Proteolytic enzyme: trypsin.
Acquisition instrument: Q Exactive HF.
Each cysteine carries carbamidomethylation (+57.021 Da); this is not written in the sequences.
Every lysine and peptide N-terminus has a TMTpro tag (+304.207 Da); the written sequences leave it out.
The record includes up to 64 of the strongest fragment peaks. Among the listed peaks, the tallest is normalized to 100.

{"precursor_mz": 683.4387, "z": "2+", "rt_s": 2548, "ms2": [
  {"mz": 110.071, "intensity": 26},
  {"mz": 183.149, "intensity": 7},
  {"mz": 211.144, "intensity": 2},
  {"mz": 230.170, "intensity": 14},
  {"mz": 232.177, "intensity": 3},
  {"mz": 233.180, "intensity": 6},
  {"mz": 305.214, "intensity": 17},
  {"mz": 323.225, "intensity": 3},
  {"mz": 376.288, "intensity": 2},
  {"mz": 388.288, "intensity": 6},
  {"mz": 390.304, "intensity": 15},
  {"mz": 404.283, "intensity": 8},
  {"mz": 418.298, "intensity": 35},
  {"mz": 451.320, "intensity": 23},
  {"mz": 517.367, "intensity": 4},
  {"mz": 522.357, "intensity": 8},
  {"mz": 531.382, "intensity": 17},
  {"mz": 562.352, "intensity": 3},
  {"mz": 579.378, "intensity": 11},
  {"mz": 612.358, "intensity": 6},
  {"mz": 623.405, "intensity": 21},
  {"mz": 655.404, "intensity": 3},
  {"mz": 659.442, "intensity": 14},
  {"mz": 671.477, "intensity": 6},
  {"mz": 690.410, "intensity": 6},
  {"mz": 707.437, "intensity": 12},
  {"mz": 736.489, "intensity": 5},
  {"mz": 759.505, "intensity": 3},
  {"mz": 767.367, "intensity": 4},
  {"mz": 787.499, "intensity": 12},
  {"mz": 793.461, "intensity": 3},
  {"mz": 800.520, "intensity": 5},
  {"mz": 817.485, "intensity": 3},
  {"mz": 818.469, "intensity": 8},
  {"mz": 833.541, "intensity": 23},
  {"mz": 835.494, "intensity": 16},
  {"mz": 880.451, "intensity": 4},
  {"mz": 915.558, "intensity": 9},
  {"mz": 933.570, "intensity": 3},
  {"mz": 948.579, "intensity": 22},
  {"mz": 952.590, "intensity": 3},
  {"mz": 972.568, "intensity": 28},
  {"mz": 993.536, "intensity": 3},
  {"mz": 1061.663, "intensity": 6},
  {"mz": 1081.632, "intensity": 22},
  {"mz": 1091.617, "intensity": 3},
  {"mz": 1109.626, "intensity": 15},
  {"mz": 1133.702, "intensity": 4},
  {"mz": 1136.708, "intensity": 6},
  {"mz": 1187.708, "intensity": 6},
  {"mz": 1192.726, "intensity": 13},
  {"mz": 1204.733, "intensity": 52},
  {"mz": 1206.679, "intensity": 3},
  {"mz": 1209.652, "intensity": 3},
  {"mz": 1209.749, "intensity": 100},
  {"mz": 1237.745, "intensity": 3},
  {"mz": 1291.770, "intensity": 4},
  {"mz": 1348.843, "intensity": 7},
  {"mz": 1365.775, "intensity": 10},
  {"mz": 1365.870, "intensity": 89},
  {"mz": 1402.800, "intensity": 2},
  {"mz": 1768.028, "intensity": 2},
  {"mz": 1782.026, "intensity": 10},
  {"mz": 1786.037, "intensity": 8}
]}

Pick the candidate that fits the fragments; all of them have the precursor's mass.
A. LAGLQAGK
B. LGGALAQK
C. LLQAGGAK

C fits best. b and y ions matched to peaks: 8 for A, 6 for B and 11 for C.

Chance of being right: 99%
Fragment matches:
y1: 451.320
y2: 522.357
y3: 579.378
y5: 707.437
y6: 835.494
y7: 948.579
b1: 418.298
b2: 531.382
b3: 659.442
b5: 787.499
b7: 915.558
y3-NH3: 562.352
y5-NH3: 690.410
y6-NH3: 818.469
a1: 390.304
a5: 759.505
precursor: 1365.870
whole tag: 305.214